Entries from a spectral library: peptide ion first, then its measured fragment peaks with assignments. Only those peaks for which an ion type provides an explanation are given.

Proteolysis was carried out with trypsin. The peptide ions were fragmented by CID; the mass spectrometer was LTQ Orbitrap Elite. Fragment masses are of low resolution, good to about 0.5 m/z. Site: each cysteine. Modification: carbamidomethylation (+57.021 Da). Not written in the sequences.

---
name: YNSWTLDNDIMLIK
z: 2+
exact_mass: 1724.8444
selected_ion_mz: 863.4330
masses: [278.11, 504.29, 617.34, 715.96, 732.41, 747.32, 961.45, 962.47, 1074.59, 1075.57, 1175.62, 1176.61, 1361.72, 1362.75, 1448.68, 1449.81]
heights: [123, 200, 185, 544, 132, 212, 871, 387, 809, 320, 999, 404, 190, 149, 332, 279]
assignment: ["b2", "y4", "y5", "y12-H2O²⁺", "y6", "b6-H2O", "y8", "y8 13C", "y9", "y9 13C", "y10", "y10 13C", "y11", "y11 13C", "y12", "y12 13C"]
Assignment confidence: confident, 99%

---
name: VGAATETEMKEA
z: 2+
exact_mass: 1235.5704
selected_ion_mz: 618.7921
masses: [201.06, 347.25, 478.35, 529.36, 531.85, 574.34, 708.38, 837.41, 872.43, 890.37, 920.45, 938.38, 1009.50, 1018.45]
heights: [241, 452, 288, 318, 270, 999, 465, 439, 291, 345, 207, 618, 254, 496]
assignment: ["y2-H2O", "y3", "y4", "b6", "y10-H2O²⁺", "b11²⁺", "y6", "y7", "b9-H2O", "b9", "y8-H2O", "y8", "y9", "b10"]
Assignment confidence: confident, 99%

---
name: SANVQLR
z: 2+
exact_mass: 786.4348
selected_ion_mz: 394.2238
masses: [131.09, 159.14, 175.10, 273.15, 288.18, 315.18, 344.21, 416.31, 483.24, 500.27, 515.35, 612.40, 613.36, 629.41]
heights: [155, 230, 102, 136, 220, 317, 225, 719, 61, 61, 478, 145, 66, 999]
assignment: ["a2", "b2", "y1", "b3", "y2", "y5²⁺", "a4", "y3", "b5-NH3", "b5", "y4", "y5-NH3", "b6", "y5"]
Assignment confidence: confident, 99%

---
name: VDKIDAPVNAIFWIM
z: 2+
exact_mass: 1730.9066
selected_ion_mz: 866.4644
masses: [571.33, 642.43, 721.44, 735.69, 1023.62, 1090.63, 1136.62, 1137.71, 1161.65, 1283.77, 1469.90]
heights: [206, 999, 201, 783, 261, 592, 532, 458, 167, 322, 254]
assignment: ["b5", "b6", "b7-H2O", "b13²⁺", "b10", "y9", "b11", "b11 13C", "y10", "b12", "b13"]
Assignment confidence: confident, 99%